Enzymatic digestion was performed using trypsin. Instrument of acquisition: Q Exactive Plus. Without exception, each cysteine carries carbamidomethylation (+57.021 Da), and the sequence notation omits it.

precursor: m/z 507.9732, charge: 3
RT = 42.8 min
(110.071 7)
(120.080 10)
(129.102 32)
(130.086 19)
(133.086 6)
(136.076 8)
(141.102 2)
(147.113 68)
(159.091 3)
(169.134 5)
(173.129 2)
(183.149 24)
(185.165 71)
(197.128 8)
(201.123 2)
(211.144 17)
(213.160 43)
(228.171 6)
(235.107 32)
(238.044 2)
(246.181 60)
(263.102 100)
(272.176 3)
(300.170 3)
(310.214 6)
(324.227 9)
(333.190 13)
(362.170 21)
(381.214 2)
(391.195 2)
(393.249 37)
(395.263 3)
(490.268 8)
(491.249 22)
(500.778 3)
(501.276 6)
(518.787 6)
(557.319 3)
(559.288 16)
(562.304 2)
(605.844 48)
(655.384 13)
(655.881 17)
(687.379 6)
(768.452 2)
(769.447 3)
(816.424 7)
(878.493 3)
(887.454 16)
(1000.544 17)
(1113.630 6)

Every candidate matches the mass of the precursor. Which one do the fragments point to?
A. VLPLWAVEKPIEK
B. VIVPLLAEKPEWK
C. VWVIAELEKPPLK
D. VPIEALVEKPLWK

It is B, VIVPLLAEKPEWK.

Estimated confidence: 0.99
Peak identities:
- 185.165: a2
- 147.113: y1
- 605.844: y10^2+
- 213.160: b2
- 129.102: y1-18
- 183.149: internal PL-28
- 130.086: y1-17
- 655.881: y11^2+ 13C
- 1000.544: y8
- 211.144: internal PL
- 559.288: y4
- 887.454: y7
- 655.384: y11^2+
- 333.190: y2
- 324.227: internal PLL
- 197.128: internal VP
- 816.424: y6
- 1113.630: y9
- 310.214: internal IVP
- 687.379: y5
- 169.134: internal VP-28
- 557.319: y9^2+
- 500.778: y8^2+
- 395.263: internal PLLA
- 159.091: W immonium